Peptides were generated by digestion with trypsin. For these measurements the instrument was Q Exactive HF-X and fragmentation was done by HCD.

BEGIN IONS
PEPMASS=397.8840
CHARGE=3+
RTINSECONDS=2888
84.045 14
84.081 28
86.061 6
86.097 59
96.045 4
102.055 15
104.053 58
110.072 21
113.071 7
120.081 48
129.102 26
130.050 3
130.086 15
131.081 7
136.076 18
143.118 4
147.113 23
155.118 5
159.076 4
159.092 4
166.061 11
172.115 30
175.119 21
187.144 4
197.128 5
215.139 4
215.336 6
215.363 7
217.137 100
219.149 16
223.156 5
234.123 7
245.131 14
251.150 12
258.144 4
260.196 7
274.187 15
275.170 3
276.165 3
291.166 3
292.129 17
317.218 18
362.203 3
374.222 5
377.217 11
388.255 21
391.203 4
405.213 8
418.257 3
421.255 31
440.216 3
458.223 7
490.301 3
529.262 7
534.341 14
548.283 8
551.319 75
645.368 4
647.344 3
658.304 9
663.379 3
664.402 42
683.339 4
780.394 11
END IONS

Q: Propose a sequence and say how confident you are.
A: TALQDELFVR
How sure: fairly confident, 95%
Close rivals: -

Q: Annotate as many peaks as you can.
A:
mz,ion
175.119,y1
274.187,y2
421.255,y3
534.341,y4
663.379,y5
529.262,b5
658.304,b6
645.368,y5-H2O
84.045,imm. E-H2O
86.097,imm. L/I
102.055,imm. E
120.081,imm. F

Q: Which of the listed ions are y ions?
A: y1, y2, y3, y4 and y5.

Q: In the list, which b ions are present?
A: b5 and b6.

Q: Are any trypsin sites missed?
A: It has none.

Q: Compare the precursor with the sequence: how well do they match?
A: theoretical_mz=397.8838; error=+0.5 ppm.